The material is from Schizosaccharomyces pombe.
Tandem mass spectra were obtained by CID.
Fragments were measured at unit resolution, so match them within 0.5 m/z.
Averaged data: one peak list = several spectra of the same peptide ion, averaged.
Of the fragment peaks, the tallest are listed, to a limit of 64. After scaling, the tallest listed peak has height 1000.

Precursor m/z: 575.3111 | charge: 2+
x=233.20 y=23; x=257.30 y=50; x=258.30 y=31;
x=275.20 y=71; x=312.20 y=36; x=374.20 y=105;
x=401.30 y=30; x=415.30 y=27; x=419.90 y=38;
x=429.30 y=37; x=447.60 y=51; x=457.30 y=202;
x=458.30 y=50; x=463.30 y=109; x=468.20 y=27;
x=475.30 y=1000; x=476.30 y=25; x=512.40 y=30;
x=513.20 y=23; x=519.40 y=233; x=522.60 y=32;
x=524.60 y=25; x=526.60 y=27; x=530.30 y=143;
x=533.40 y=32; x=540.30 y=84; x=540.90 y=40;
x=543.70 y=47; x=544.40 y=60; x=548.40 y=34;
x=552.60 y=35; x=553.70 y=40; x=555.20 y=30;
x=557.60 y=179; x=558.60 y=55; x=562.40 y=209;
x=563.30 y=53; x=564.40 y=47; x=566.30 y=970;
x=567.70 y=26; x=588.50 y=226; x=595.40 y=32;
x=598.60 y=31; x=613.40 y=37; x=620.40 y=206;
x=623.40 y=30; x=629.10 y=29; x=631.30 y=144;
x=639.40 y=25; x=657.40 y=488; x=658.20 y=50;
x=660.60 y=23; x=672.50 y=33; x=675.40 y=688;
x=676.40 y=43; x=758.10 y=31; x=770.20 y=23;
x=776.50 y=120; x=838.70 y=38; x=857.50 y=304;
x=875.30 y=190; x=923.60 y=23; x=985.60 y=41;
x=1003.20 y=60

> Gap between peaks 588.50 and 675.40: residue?
With a residue mass of 87.03, serine (S) matches the gap of 86.90.

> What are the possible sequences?
Q(-17.03)LSYSLTVQK 99%

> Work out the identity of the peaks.
ion	m/z
y2	275.20
b3	312.20
y3	374.20
b4-H2O or y4-H2O	457.30
y8²⁺	463.30
y4 or b4	475.30
b5-H2O	544.40
b5	562.40
b5 13C	563.30
parent-H2O²⁺	566.30
y5	588.50
b6-H2O	657.40
y6	675.40
y6 13C	676.40
b7	776.50
b8-H2O	857.50
b8	875.30
b9-H2O	985.60

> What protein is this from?
Intermembrane lipid transfer protein vps1302 (vps1302, O42926), residues 1490 to 1499.

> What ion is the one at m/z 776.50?
For m/z 776.50, the assignment is b7: the first 7 residues (QLSYSLT), charge 1+.

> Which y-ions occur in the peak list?
y2, y3, y5, y6 and y8.

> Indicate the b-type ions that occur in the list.
b3, b5, b7 and b8.